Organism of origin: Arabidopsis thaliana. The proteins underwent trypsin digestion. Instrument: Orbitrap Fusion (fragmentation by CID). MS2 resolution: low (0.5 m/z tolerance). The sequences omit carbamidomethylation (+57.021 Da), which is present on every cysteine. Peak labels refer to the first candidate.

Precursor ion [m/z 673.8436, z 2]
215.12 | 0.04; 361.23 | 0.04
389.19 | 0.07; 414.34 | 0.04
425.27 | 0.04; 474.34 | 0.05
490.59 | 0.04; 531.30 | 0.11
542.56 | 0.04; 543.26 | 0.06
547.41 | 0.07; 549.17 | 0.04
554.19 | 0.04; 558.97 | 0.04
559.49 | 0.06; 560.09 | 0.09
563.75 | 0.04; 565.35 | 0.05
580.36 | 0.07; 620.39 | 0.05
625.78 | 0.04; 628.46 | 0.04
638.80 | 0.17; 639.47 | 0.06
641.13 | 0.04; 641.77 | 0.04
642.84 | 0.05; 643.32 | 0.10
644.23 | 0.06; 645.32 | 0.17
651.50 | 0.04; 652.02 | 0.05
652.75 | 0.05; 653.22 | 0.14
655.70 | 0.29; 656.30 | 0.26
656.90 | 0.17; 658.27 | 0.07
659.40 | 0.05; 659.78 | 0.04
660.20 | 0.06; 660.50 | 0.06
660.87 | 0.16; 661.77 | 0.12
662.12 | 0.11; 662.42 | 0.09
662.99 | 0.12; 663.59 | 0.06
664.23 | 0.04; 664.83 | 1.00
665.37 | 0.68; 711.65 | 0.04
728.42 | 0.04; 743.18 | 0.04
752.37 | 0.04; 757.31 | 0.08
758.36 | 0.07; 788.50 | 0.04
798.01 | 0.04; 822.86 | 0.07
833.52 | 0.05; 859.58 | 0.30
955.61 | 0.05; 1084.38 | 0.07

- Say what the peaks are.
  [(474.34, "y4"), (531.30, "y5 +G"), (645.32, "y6 +N"), (859.58, "y8 +TI"), (389.19, "b3 +QME"), (664.83, "p-H2O++")]

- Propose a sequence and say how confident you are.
  QMEVTINGIGER
Estimated confidence: 0.99

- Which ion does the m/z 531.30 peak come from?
  The identity of the m/z 531.30 peak is y5: the last 5 residues (GIGER), charge 1+.

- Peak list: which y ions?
  y4, y5, y6 and y8.

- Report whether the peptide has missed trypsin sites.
  None.